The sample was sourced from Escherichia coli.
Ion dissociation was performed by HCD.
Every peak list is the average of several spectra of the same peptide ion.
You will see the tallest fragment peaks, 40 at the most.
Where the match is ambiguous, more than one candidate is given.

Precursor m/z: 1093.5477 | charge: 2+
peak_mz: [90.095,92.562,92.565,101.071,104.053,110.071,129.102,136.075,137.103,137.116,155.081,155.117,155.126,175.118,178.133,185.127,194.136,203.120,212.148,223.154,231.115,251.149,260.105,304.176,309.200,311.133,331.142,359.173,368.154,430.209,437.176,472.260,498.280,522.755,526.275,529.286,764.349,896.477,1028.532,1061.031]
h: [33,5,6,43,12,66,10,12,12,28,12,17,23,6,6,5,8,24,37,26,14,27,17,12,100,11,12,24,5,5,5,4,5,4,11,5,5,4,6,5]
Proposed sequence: VMQAQGSQLTNK[+8.0142]YAEGYPGK[+8.0142]
Certainty: 0.90
PTMs: a heavy SILAC label on K12 and a heavy SILAC label on K20
Calculated mass: 2185.0809 Da
Protein match: Serine hydroxymethyltransferase (glyA, P0A825)
Location: 43-62
Order taken from the database: V1-M2, Q5-N11, K12-E15
Peaks accounted for: imm Q (101.071), imm M (104.053), imm Y (136.075), y1-H2O+ (137.116), y1+ (155.126), y2-H2O+ (194.136), a2+ (203.120), y2+ (212.148), b2+ (231.115), y3+ (309.200), internal-MQA (331.142), b3+ (359.173), b4+ (430.209), y4+ (472.260), y5+ (529.286), y9+ (1028.532)